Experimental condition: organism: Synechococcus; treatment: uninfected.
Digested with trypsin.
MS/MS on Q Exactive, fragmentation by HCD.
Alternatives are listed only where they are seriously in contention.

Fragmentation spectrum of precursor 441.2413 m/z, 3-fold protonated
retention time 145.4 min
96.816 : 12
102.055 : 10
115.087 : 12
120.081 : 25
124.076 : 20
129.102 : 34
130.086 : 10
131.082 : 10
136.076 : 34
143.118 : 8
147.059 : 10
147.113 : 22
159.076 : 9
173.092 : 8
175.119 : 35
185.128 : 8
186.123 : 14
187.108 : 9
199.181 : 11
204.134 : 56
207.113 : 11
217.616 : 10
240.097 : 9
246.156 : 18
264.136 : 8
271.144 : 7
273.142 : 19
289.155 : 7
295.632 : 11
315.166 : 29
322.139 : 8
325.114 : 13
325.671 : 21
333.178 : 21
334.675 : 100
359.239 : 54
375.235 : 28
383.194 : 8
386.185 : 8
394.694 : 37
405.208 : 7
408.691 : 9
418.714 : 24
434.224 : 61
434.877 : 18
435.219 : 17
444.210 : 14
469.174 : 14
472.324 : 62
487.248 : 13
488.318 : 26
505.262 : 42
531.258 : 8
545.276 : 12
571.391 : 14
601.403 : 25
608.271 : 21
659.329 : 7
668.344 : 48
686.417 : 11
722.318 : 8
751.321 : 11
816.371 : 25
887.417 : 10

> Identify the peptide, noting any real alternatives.
YGSAGISDVLIAR
How sure: very strong

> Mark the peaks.
175.12: y(1), 246.16: y(2), 359.24: y(3), 472.32: y(4), 571.39: y(5), 686.42: y(6), 751.32: b(8), 531.26: b(6)-H2O, 136.08: imm. Y

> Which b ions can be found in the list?
b8.

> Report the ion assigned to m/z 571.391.
m/z 571.391 is y(5): the last 5 residues (VLIAR), charge 1+.

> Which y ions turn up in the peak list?
y1, y2, y3, y4, y5 and y6.

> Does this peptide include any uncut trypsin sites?
None were missed.